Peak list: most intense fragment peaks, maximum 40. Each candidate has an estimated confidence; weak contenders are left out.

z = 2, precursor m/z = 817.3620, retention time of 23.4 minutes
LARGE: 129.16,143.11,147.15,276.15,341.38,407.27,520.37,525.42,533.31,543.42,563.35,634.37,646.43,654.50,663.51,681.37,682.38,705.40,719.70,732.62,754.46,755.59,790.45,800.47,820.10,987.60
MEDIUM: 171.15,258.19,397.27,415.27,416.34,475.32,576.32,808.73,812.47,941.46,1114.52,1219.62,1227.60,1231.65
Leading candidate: GICEDESSHGVIMEK
Confidence in the match: 99%
Other contenders: none close
PTMs: none; Elemental formula: C66H108N18O26S2; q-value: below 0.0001; Organism: Mus musculus; Order not fixed by the main ion series: G1-I2, C3-E4, D5-E6, S7-V11
Fragment matches: 143.11 a2; 276.15 y2; 732.62 y13++; 407.27 y3; 129.16 y1-H2O; 147.15 y1; 520.37 y4; 987.60 y9; 258.19 y2-H2O; 808.73 p-H2O++; 171.15 b2; 1227.60 b12; 1231.65 y11; 1114.52 b11

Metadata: The origin of the sample is Mus musculus. Experimental condition: strain: TX1072 female embryonic stem cell line or derived clone; material: embryonic stem cell nuclear extract; extract: anti-FLAG immunoprecipitation, on-bead digest. Digest: trypsin. Mass spectrometer: Orbitrap Fusion. Fragmentation method: HCD. Fragment m/z values are accurate only to about 0.5.